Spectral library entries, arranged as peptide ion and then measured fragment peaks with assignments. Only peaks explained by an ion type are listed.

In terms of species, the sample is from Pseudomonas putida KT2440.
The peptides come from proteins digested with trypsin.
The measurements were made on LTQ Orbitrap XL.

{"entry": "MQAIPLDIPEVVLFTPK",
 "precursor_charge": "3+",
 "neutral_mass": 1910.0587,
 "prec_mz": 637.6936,
 "ms2": {"199.108": [29, "int(TP)"], "227.102": [72, "int(PE)"], "244.166": [40, "y(2)"], "260.106": [35, "b(2)"], "326.171": [98, "int(PLD)"], "331.143": [100, "b(3)"], "345.215": [12, "y(3)"], "416.232": [15, "a(4)"], "439.257": [14, "int(IPLD)"], "444.228": [64, "b(4)"], "515.303": [90, "y(9)(2+)"], "605.367": [12, "y(5)"], "704.432": [25, "y(6)"], "769.391": [40, "b(7)"], "803.503": [37, "y(7)"], "932.546": [19, "y(8)"], "1029.596": [89, "y(9)"]}}
Confidence: confident

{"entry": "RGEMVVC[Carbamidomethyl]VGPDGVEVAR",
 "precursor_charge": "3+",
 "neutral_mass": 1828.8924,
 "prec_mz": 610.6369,
 "ms2": {"133.043": [35, "Imm-C(cam)"], "270.107": [10, "int(GPD)"], "421.720": [46, "y(8)(2+)"], "450.231": [5, "y(9)(2+)"], "474.266": [27, "y(4)"], "573.274": [54, "b(5)"], "630.355": [56, "y(6)"], "672.348": [72, "b(6)"], "745.378": [19, "y(7)"], "832.377": [56, "b(7)"], "842.434": [81, "y(8)"], "899.453": [100, "y(9)"], "903.453": [25, "a(8)"], "931.445": [9, "b(8)"], "988.462": [29, "b(9)"], "998.522": [16, "y(10)"]}}
Confidence: confident